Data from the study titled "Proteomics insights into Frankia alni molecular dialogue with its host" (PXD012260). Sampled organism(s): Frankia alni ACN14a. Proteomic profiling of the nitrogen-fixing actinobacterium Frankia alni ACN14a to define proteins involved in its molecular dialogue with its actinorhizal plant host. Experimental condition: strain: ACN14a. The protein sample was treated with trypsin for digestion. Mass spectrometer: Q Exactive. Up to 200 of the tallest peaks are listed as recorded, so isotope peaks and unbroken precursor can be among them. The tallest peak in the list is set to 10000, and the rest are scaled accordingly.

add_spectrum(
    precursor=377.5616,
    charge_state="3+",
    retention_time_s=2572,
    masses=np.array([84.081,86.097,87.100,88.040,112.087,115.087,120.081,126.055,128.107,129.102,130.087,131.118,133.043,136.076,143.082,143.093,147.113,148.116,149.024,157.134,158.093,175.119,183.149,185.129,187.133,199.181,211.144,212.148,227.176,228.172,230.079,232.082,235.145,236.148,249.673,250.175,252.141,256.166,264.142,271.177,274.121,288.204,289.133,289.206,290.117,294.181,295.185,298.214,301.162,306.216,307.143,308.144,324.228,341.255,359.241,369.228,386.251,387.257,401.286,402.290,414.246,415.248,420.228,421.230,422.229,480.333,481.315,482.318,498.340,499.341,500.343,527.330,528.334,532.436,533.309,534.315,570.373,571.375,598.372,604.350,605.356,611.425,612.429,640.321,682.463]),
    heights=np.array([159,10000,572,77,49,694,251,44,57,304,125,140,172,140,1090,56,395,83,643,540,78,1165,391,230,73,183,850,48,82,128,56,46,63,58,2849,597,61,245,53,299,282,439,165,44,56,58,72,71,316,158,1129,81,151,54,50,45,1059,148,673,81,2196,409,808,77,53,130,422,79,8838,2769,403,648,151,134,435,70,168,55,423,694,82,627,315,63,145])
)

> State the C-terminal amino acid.
K, that is, lysine.

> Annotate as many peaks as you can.
86.097: Imm-L/I, 414.246: b4, 307.143: y2, 386.251: a4, 420.228: y3, 604.350: y5, 527.330: b5, 87.100: Imm-L/I 13C, 157.134: IA-28 internal, 533.309: y4, 598.372: b6, 415.248: b4 13C, 147.113: y1, 301.162: b3, 129.102: y1-18, 274.121: LC[Carbamidomethyl] internal, 185.129: IA internal, 199.181: LI-28 internal, 133.043: Imm-C(cam), 570.373: a6, 289.133: y2-18, 84.081: Imm-K-17, 528.334: b5 13C, 387.257: a4 13C, 130.087: y1-17, 148.116: y1 13C, 605.356: y5 13C, 227.176: LI internal, 308.144: y2 13C, 421.230: y3 13C, 298.214: LIA internal, 534.315: y4 13C, 290.117: y2-17, 571.375: a6 13C, 112.087: Imm-R-17

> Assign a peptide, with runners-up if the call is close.
1) RSGLIALLC[Carbamidomethyl]K (secure, 99%)
Likely also present: AAIPLLR (2+), giving 143.082: b2, 175.119: y1, 256.166: b3, 288.204: y2, 401.286: y3, 498.340: y4, 611.425: y5, 682.463: y6